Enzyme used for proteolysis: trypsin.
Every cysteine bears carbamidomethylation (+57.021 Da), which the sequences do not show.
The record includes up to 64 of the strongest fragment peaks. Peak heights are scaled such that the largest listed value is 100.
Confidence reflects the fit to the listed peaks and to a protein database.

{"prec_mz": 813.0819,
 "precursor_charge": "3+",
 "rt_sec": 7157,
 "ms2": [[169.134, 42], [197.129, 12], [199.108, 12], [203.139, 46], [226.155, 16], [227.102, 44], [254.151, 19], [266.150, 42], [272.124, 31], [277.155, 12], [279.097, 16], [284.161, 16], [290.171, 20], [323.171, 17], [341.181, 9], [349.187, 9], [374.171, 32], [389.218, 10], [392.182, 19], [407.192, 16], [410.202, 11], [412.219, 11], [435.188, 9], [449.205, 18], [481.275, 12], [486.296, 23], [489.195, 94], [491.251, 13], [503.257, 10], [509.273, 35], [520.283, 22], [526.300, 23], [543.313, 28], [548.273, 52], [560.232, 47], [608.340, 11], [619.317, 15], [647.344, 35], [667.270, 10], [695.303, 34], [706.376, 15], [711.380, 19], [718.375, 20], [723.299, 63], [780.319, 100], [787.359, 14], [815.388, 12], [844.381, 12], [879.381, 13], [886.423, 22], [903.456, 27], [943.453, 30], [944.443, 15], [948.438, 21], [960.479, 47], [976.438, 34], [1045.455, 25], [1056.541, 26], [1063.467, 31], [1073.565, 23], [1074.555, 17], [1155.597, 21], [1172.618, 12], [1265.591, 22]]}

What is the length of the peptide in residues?
It contains 24 residues.

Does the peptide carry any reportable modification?
No, none.

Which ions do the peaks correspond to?
203.139 is y2 +AL, 290.171 is y3 +S, 486.296 is y5 +PV, 543.313 is y6 +G, 706.376 is y7 +Y, 272.124 is b3 +GVD, 435.188 is b4 +Y, 548.273 is b5 +L, 647.344 is b6 +V, 718.375 is b7 +A, 903.456 is b9 +NA, 960.479 is b10 +G, 1073.565 is b11 +I, 815.388 is b8-NH3, 886.423 is b9-NH3, 943.453 is b10-NH3, 1056.541 is b11-NH3, 1155.597 is b12-NH3, 407.192 is a4, 254.151 is internal-GPV, 266.150 is internal-PVS-H2O, 284.161 is internal-PVS, 341.181 is internal-GPVS, 374.171 is internal-PEF, 392.182 is internal-DYL, 489.195 is internal-PEFD, 491.251 is internal-VDYL, 560.232 is internal-PEFDA, 723.299 is internal-PEFDAY

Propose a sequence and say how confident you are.
1. GVDYLVANAGIVPEFDAYGPVSAL (0.99)

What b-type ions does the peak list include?
b3, b4, b5, b6, b7, b9, b10 and b11.

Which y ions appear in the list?
y2, y3, y5, y6 and y7.

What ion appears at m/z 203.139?
m/z 203.139 represents y2, namely the last 2 residues (AL), charge 1+.

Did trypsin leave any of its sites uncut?
None were missed.